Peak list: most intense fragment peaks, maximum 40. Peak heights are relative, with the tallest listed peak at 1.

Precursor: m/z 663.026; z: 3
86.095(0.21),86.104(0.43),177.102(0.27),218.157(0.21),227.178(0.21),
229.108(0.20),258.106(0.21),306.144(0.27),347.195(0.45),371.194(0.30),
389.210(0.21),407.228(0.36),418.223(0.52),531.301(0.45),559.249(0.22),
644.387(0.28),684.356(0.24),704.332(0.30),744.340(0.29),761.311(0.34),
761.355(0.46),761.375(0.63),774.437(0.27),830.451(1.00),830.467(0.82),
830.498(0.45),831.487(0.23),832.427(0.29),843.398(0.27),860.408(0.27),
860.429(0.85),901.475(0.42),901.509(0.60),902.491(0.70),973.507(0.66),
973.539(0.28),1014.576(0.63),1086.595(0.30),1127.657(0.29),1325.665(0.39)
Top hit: none found

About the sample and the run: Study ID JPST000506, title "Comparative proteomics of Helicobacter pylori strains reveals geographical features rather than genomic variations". Sample conditions: organism: Helicobacter pylori. Peptides were produced with trypsin as the protease.